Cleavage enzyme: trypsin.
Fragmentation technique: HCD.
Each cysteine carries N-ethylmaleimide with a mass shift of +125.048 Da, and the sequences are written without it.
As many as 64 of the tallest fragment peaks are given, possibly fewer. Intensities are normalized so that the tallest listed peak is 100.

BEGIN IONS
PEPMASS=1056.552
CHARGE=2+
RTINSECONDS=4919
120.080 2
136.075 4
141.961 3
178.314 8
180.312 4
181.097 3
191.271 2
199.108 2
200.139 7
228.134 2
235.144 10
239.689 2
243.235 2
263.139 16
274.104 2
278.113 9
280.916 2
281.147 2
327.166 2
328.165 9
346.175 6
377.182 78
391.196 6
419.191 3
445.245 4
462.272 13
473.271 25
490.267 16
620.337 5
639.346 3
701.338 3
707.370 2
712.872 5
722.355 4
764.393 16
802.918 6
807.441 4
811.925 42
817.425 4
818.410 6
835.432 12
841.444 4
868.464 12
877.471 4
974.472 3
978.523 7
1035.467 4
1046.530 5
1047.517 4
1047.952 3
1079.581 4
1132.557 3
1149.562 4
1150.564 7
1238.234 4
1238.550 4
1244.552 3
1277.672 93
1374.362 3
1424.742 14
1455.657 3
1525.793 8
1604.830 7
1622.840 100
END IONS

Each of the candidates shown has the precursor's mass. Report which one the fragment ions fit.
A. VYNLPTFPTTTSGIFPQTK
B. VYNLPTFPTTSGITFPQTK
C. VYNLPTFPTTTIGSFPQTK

VYNLPTFPTTTIGSFPQTK (C). Counting the matched b and y ions gives 17 for A, 16 for B and 19 for C.

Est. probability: 0.99
Ions assigned:
120.08 → immonium F
136.08 → immonium Y
181.10 → int. PT-H2O
199.11 → int. PT
200.14 → int. NL-CO
228.13 → int. NL
235.14 → a(2)
263.14 → b(2)
278.11 → int. YN
327.17 → int. PQT
328.17 → int. PTF-H2O
346.18 → int. PTF
377.18 → b(3)
391.20 → int. YNL
462.27 → a(4)
473.27 → y(4)
490.27 → b(4)
620.34 → y(5)
639.35 → y(12)^2+
707.37 → y(6)
712.87 → y(13)^2+
764.39 → y(7)
802.92 → y(15)-H2O^2+
807.44 → a(7)
811.93 → y(15)^2+
817.43 → b(7)-H2O
818.41 → b(7)-NH3
835.43 → b(7)
868.46 → y(16)^2+
877.47 → y(8)
978.52 → y(9)
1079.58 → y(10)
1277.67 → y(12)
1424.74 → y(13)
1525.79 → y(14)
1604.83 → y(15)-H2O
1622.84 → y(15)